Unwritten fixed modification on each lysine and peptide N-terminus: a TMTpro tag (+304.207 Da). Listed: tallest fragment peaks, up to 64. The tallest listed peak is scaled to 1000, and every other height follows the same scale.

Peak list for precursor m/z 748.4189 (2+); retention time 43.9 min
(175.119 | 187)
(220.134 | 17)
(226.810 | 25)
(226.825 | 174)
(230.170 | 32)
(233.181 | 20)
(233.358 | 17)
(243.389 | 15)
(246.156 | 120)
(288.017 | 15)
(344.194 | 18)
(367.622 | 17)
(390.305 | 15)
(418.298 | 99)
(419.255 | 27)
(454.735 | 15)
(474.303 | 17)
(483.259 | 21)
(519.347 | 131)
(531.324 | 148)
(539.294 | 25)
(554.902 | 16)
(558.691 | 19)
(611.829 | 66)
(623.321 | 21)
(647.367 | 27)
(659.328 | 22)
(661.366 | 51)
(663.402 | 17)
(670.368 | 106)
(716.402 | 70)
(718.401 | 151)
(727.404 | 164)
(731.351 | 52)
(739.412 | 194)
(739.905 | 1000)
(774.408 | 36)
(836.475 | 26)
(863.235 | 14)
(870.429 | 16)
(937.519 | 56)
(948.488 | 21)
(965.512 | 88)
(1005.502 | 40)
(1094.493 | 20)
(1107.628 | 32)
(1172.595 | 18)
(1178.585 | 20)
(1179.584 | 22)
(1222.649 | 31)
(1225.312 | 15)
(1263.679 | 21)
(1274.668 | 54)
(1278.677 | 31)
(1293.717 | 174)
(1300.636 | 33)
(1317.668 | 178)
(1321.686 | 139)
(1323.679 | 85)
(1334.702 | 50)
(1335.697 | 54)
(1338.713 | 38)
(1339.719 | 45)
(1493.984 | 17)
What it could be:
  NFRNEGISVR (98%)
Mods: only the fixed ones
Molecular formula: C58[13C]7H107N19[15N]2O19
Calculated monoisotopic mass: 1494.8228 Da
Mass error: +0.3 ppm
Explained intensity: 46%
Residues the ladder does not order: F2-R3, I7-S8
Matched peaks: y1 (175.119) | y4 (474.303) | y5 (531.324) | y7 (774.408) | y9++ (539.294) | b1 (419.255) | b4 (836.475) | b5 (965.512) | b5++ (483.259) | b8 (1222.649) | b8++ (611.829) | b9++ (661.366) | y3-NH3 (344.194) | b5-NH3 (948.488) | b6-NH3 (1005.502) | a5 (937.519) | prec-H2O++ (739.412) | prec-NH3++ (739.905)

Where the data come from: The proteins had been digested by trypsin. The measurements were made on Orbitrap Fusion Lumos.